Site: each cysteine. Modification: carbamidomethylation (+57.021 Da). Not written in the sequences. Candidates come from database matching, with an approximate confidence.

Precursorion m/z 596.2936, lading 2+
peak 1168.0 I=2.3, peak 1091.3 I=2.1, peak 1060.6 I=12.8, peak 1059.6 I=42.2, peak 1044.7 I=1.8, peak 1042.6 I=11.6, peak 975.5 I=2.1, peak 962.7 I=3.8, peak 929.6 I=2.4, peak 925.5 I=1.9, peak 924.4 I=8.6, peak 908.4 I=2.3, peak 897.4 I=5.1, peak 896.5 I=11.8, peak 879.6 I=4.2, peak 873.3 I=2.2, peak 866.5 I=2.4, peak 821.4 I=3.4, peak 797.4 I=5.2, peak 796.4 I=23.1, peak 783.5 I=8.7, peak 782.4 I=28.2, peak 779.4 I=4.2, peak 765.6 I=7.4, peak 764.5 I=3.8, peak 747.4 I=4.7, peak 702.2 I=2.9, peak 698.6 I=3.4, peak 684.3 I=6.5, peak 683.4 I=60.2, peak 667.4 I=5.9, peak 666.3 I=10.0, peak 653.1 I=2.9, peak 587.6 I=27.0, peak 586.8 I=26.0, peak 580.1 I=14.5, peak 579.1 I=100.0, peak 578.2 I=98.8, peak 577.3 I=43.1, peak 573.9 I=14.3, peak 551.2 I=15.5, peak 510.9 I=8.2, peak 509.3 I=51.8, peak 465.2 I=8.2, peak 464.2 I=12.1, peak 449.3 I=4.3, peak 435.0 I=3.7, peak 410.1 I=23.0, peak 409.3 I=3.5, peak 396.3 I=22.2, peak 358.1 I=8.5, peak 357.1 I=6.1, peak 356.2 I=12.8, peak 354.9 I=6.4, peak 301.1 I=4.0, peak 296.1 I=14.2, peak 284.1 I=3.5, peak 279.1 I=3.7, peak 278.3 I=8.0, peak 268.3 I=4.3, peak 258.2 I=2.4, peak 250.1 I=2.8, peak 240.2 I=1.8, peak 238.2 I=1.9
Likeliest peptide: GPLQLSWNYN
Confidence in the match: uncertain
Other contenders: GPIQLSWNYN [uncertain]
These differ only by I and L, which have the same mass.
Identified fragments, assuming the first:
m/z 240.2: a3
m/z 250.1: b3-H2O
m/z 268.3: b3
m/z 296.1: y2
m/z 396.3: b4
m/z 410.1: y3
m/z 509.3: b5
m/z 578.2: y4-H2O
m/z 587.6: precursor-H2O^2
m/z 666.3: y5-NH3
m/z 683.4: y5
m/z 684.3: y5 13C
m/z 764.5: b7-H2O
m/z 779.4: y6-NH3
m/z 782.4: b7
m/z 783.5: b7 13C
m/z 796.4: y6
m/z 797.4: y6 13C
m/z 879.6: b8-NH3
m/z 896.5: b8
m/z 897.4: b8 13C
m/z 924.4: y7
m/z 925.5: y7 13C
m/z 1042.6: b9-NH3
m/z 1059.6: b9
m/z 1060.6: b9 13C

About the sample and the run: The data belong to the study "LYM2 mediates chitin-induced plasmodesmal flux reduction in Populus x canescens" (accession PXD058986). Derived from Populus tremula x Populus alba. Sample conditions: strain: INRA 717-1B4; material: leaf; extract: chitin bead affinity pull-down, SDS-PAGE gel slice in-gel tryptic digest. Enzyme used for proteolysis: trypsin. MS used: LTQ Orbitrap Velos. Fragment masses are of low resolution, good to about 0.5 m/z.